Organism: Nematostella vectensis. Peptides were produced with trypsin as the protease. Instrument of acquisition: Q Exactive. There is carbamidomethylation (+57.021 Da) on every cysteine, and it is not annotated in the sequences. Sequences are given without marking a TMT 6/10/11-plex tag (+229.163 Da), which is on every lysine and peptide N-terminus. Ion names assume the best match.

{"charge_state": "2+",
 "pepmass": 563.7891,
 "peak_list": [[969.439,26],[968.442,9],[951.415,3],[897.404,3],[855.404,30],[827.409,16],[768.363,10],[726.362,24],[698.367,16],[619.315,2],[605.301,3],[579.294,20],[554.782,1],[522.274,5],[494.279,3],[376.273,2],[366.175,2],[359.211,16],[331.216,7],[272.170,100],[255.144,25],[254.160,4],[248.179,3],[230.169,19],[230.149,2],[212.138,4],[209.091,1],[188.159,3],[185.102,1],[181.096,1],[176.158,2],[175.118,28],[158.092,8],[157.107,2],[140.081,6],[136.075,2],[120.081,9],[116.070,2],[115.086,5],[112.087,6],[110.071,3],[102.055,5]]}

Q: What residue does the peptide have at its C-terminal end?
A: Arginine (R).

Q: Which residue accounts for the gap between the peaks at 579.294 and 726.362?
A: The gap equals 147.068 and corresponds to phenylalanine (F), which has a residue mass of 147.068.

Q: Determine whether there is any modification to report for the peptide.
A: Negative.

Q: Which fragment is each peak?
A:
y1 +R	175.118
y2 +P	272.170
y5 +GFE	605.301
y6 +Y	768.363
b1 +E	359.211
b2 +Y	522.274
b3 +G	579.294
b4 +F	726.362
b5 +E	855.404
y1-H2O	157.107
y1-NH3	158.092
y2-H2O	254.160
y2-NH3	255.144
a1	331.216
a2	494.279
a4	698.367
a5	827.409
precursor-H2O^2	554.782
imm E	102.055
imm R-NH3	112.087
imm F	120.081
imm Y	136.075
intact tag	230.169

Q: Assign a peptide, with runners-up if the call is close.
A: EYGFEPR (0.99)